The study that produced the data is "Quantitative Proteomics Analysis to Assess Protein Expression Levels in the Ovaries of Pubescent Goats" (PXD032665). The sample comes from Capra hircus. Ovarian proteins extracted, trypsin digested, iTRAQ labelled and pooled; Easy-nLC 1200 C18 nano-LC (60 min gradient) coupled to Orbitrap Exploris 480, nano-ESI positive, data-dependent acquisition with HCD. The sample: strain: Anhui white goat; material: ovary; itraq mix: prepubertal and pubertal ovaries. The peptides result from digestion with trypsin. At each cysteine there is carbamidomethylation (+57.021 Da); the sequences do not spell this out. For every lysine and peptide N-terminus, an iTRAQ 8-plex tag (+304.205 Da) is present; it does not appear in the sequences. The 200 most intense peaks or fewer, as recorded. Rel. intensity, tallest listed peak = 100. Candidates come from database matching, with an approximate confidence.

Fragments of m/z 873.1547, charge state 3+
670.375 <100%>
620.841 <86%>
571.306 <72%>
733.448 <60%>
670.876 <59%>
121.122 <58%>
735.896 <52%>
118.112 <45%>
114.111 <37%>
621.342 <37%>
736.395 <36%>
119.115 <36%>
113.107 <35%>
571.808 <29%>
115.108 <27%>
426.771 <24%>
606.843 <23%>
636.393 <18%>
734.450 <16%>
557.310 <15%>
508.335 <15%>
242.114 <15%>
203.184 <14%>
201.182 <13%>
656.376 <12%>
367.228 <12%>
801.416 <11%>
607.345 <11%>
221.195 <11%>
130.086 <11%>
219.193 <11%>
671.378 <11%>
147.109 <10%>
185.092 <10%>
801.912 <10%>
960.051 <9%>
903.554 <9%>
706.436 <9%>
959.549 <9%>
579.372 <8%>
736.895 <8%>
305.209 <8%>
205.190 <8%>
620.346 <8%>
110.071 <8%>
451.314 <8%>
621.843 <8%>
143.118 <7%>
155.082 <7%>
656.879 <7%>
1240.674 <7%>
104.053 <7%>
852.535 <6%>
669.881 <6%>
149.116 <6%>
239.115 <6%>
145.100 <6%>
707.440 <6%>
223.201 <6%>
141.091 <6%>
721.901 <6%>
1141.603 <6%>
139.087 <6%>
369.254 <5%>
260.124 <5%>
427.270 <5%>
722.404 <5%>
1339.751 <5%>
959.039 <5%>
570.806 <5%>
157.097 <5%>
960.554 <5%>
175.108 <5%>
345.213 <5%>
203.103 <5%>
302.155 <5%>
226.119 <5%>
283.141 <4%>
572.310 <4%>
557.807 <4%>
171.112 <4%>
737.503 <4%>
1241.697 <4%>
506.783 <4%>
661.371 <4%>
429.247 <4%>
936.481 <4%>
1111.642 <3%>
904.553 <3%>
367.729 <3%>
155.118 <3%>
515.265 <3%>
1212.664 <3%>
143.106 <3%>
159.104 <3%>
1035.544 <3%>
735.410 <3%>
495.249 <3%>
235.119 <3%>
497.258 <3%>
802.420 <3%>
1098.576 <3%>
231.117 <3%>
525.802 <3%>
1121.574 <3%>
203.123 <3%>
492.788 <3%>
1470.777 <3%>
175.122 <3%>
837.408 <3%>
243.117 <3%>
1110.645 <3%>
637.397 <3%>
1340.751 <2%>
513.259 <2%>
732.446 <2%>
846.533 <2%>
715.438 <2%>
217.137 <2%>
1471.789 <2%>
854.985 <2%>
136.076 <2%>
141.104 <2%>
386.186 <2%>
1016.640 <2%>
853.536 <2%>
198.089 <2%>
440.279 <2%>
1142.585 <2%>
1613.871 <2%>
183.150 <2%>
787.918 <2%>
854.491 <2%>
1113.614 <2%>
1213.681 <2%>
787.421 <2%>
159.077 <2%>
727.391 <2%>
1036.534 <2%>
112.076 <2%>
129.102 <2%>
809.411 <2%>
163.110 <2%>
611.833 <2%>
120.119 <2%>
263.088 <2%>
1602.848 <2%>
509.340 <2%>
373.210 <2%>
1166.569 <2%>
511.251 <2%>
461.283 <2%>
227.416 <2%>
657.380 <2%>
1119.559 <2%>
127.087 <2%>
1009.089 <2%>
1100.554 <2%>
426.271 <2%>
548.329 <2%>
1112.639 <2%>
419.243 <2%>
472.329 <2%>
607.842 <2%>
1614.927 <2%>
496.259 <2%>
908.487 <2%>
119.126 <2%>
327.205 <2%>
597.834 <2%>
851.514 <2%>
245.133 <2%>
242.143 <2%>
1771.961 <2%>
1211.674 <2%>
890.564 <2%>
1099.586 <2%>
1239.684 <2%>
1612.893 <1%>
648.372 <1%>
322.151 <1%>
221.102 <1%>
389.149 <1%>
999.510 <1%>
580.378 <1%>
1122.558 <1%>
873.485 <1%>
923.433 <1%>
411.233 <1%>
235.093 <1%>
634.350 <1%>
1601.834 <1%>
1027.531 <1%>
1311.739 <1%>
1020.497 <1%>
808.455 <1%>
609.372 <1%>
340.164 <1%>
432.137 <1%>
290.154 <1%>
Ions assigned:
ion	m/z
y1 +K	451.314
y2 +G	508.335
y3 +A	579.372
y4 +G	636.393
y5 +P	733.448
y5 2+	367.228
y6 +L	846.533
y7 +G	903.554
y8 +I	1016.640
b1 +K	737.503
b1 2+	369.254
b2 +D	852.535
b2 2+	426.771
b3 2+ +C	506.783
b4 +E	1141.603
b4 2+	571.306
b5 +V	1240.674
b5 2+	620.841
b6 +V	1339.751
b6 2+	670.375
b7 +M	1470.777
b7 2+	735.896
b8 +M	1601.834
b8 2+	801.416
b5-H2O 2+	611.833
b6-H2O 2+	661.371
b7-NH3 2+	727.391
a4	1113.614
a6	1311.739
internal-PG-CO	127.087
internal-IG-CO	143.118
internal-PG	155.082
internal-IG	171.112
internal-PGA	226.119
internal-MM-CO	235.093
internal-MM	263.088
internal-CEV	389.149
Imm-M	104.053
whole tag	305.209
tag reporter	113.107
tag reporter	114.111
tag reporter	115.108
tag reporter	118.112
tag reporter	119.115
tag reporter	120.119
tag reporter	121.122
y5 2+ M+1	367.729
b2 2+ M+1	427.270
y2 M+1	509.340
b4 2+ M+1	571.808
b4 2+ M+2	572.310
y3 M+1	580.378
b5 2+ M+1	621.342
b5 2+ M+2	621.843
y4 M+1	637.397
b6 2+ M+1	670.876
b6 2+ M+2	671.378
y5 M+1	734.450
b7 2+ M+1	736.395
b7 2+ M+2	736.895
b8 2+ M+1	801.912
b8 2+ M+2	802.420
b2 M+1	853.536
y7 M+1	904.553
b6 M+1	1340.751
b7 M+1	1471.789
b8 M+1	1602.848
Rank 1: KDCEVVMMIGLPGAGK
How sure: 99%
Modifications: only the fixed ones; Chemical formula: C93[13C]21H197N28[15N]3O31S3; Calculated mass: 2616.4570 Da; Precursor error: -5.6 ppm; Matched intensity: 67%; Bonds covered: 15 of 15; Order not fixed by the main ion series: none